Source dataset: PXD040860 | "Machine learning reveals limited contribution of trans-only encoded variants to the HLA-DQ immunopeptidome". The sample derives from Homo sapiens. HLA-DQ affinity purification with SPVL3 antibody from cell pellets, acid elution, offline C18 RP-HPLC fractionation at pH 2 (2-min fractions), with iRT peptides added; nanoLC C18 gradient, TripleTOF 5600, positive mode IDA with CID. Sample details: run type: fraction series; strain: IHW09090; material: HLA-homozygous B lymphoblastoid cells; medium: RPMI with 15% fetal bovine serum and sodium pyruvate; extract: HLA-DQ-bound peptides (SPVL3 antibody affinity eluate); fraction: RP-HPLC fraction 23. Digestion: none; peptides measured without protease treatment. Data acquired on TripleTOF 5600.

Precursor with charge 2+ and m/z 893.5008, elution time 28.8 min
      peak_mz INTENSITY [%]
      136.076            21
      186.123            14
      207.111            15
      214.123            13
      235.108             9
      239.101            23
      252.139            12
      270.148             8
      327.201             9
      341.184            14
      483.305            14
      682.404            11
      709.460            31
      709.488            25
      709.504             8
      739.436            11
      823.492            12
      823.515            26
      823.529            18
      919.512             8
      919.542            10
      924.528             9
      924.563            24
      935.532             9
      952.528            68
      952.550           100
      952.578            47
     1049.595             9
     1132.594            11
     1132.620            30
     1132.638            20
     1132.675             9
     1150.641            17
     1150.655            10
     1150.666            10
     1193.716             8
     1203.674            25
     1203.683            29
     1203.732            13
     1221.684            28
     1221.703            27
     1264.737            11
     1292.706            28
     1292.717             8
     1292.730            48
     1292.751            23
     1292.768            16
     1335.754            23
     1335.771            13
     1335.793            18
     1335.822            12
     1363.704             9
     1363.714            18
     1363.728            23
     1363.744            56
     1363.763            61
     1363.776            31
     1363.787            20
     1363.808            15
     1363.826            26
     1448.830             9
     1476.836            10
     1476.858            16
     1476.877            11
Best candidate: NVLRIINEPTAAAIAYG [99%]
Modifications: none
Formula: C80H132N22O24
Calculated mass: 1784.9785 Da
Bonds covered: 12 of 16
Observed mass: 1784.987 Da
Annotated peaks: Y immonium at 136.076; a(2) at 186.123; y(2) at 239.101; b(3) at 327.201; b(4) at 483.305; b(6) at 709.460; b(7) at 823.515; a(8) at 924.563; b(8)-NH3 at 935.532; b(8) at 952.550; b(9) at 1049.595; b(10)-H2O at 1132.638; b(10) at 1150.655; b(11)-H2O at 1203.683; b(11) at 1221.703; a(12) at 1264.737; b(12) at 1292.730; a(13) at 1335.771; b(13) at 1363.763; b(14) at 1476.858